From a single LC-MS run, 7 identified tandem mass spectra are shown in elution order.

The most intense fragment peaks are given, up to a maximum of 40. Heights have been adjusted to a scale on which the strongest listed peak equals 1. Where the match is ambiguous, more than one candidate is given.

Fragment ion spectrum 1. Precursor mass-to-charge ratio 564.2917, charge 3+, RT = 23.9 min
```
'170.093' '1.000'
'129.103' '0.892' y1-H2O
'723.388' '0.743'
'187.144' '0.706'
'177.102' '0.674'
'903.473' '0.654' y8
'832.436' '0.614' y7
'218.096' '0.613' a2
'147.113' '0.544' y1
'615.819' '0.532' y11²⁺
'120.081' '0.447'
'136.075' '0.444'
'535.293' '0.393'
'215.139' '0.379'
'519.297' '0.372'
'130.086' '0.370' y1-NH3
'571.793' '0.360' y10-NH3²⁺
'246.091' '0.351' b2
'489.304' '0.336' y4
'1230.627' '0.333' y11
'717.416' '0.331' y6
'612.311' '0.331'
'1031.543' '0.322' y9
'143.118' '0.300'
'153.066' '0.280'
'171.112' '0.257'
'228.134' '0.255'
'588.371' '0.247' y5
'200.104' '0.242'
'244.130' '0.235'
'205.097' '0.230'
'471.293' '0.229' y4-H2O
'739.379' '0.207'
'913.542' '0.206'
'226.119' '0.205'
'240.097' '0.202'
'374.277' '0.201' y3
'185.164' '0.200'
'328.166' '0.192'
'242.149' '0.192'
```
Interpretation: NMTIAQQADEVDKVK via the M+1 peak (prob. 0.99)
PTMs: none | Monoisotopic mass: 1688.8403 Da | Explained intensity: 44% | Bond coverage: 10 of 14 | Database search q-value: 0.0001 | From protein: Inosine-5'-monophosphate dehydrogenase (guaB, B0MGB3)

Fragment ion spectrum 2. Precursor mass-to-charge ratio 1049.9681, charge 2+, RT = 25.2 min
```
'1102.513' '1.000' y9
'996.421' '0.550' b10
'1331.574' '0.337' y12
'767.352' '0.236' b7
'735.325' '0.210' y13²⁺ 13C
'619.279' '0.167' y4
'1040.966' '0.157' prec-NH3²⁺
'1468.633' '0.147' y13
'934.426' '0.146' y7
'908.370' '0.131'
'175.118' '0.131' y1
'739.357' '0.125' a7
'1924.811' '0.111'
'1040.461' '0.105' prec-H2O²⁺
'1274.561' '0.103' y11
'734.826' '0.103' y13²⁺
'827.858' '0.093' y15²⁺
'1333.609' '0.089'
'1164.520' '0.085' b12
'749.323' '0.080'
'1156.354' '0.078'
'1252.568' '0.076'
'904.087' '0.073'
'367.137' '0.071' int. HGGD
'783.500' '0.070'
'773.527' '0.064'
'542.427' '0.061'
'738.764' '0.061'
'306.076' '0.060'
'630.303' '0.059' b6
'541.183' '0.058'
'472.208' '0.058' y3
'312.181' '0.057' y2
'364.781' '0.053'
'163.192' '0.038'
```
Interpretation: LGIC[Carbamidomethyl]GEHGGDPASVEFC[Carbamidomethyl]HR via the M+1 peak (prob. 0.99)
PTMs: carbamidomethylation on C4 and carbamidomethylation on C17 | Monoisotopic mass: 2096.9156 Da | Explained intensity: 78% | Bond coverage: 10 of 18 | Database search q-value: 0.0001 | From protein: Pyruvate, phosphate dikinase (ppdK, B0MAG9)

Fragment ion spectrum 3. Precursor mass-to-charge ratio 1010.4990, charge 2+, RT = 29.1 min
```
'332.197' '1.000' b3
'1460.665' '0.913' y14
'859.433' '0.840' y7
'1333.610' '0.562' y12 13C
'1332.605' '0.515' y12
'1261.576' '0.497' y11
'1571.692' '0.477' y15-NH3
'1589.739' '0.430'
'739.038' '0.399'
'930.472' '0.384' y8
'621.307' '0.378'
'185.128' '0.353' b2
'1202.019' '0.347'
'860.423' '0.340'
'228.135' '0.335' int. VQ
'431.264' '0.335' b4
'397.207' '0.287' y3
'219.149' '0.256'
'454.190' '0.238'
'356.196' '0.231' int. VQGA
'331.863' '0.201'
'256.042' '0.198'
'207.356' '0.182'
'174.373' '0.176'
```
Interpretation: ALFVQGAASEDAPVHEYSK via the M+1 peak (prob. 0.99)
PTMs: none | Monoisotopic mass: 2017.9745 Da | Explained intensity: 68% | Bond coverage: 9 of 18 | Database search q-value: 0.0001 | From protein: Tyrosine--tRNA ligase (tyrS, B0ME17)

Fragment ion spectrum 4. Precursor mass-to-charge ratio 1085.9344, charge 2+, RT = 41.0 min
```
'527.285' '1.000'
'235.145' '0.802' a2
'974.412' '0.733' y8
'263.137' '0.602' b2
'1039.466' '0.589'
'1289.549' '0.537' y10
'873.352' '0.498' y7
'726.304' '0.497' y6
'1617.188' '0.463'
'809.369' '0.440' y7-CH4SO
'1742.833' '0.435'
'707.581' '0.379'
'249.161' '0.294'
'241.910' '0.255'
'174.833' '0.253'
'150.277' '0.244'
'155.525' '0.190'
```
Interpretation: YVMNDEEWETFC[Carbamidomethyl]TGM[Oxidation]NK via the M+1 peak (prob. 0.85)
PTMs: carbamidomethylation on C12 and oxidation on M15 | Monoisotopic mass: 2168.8489 Da | Explained intensity: 50% | Bond coverage: 5 of 16 | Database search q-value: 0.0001 | From protein: Inosose dehydratase (iolE, B0MFL3)

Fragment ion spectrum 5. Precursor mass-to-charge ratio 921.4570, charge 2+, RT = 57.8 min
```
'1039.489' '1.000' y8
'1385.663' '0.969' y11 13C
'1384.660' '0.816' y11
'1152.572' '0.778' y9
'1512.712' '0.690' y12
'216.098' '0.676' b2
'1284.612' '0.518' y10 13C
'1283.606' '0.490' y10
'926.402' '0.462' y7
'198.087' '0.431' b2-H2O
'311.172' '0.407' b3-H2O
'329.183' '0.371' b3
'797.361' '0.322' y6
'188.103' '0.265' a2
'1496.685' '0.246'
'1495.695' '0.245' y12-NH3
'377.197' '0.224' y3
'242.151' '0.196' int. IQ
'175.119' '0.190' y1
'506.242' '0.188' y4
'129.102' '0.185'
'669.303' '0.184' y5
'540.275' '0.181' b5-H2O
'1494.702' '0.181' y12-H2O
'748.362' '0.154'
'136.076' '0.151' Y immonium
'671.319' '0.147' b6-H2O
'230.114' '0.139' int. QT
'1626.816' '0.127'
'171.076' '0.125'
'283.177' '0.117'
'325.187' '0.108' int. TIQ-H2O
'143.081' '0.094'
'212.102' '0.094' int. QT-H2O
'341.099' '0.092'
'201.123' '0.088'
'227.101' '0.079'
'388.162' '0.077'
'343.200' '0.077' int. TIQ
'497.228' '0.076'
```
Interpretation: NTIQTMILEQYEAMR via the M+1 peak (prob. 0.99)
PTMs: none | Monoisotopic mass: 1839.8859 Da | Explained intensity: 88% | Bond coverage: 12 of 14 | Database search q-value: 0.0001 | From protein: Putative septation protein SpoVG (spoVG, B0MG59)

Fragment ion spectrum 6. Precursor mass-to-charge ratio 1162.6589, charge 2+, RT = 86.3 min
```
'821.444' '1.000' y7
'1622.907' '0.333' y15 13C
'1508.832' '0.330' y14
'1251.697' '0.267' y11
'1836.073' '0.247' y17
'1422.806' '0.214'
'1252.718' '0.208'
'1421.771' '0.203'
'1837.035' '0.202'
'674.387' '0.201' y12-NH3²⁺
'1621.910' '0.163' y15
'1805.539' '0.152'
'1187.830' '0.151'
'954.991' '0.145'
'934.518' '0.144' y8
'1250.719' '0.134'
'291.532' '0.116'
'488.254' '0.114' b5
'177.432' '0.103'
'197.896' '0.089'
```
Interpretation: GIGM[Oxidation]ITLLSGLGFIIPEYLTAK via the M+1 peak (prob. 0.90)
PTMs: oxidation on M4 | Monoisotopic mass: 2322.2909 Da | Explained intensity: 62% | Bond coverage: 6 of 21 | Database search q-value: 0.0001 | From protein: L-lactate permease (ANACAC_01343, B0MCQ1)

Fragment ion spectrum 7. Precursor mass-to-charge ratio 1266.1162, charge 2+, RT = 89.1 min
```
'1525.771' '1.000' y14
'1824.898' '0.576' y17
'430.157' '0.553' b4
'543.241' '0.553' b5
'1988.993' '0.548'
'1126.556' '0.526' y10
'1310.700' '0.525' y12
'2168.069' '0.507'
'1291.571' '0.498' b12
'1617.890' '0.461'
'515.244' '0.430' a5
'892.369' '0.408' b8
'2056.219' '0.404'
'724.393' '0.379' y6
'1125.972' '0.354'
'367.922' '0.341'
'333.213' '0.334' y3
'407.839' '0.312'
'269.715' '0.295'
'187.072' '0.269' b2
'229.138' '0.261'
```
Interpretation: DAENIYDALSQALSSLDYEVSVK via the M+1 peak (prob. 0.99)
PTMs: none | Monoisotopic mass: 2529.2122 Da | Explained intensity: 63% | Bond coverage: 11 of 22 | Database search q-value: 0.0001 | From protein: DUF5105 domain-containing protein (ANACAC_01410, B0MCW8)

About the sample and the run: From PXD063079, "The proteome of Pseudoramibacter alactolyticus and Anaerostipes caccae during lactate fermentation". Species listed for the study: Anaerostipes caccae and Pseudoramibacter alactolyticus. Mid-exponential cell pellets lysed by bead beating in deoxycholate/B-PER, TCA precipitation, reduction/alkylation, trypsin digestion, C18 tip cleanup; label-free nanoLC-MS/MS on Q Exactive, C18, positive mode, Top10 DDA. Experimental condition: material: cells; time: mid-exponential phase. The protease used was trypsin. Fragment spectra were generated by HCD and measured on Q Exactive.